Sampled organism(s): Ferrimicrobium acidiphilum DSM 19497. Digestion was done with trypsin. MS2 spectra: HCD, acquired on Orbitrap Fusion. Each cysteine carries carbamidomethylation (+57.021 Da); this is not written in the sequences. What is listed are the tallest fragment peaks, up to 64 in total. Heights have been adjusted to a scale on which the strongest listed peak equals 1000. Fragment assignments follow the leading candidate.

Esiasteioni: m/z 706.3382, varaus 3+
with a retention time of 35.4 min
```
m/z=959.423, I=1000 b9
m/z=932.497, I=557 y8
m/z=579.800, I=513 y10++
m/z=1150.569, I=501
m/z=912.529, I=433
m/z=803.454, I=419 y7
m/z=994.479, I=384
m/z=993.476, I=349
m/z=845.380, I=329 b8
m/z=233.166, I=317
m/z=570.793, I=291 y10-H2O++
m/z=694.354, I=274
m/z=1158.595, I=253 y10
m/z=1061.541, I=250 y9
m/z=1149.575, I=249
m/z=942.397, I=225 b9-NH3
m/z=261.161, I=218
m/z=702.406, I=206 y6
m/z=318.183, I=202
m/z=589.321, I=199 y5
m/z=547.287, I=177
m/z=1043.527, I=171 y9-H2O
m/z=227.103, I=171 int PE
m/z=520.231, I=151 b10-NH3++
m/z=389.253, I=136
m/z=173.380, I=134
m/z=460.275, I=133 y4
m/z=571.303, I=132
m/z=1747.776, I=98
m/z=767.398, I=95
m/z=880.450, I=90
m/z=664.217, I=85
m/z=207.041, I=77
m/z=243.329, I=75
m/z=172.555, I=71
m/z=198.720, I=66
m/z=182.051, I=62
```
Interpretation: GDNRVTSDNPEETLQ[Deamidated]ALEK 0.90
Chemical formula: C86H141N25O37 | Calculated mass: 2115.9920 Da | Error: +0.4 ppm | Bonds covered: 8 of 18 | Protein match: Chaperone protein ClpB (clpB, A0A0D8FVV8) | Position in protein: 133-151 | Neutral mass: 2115.993 Da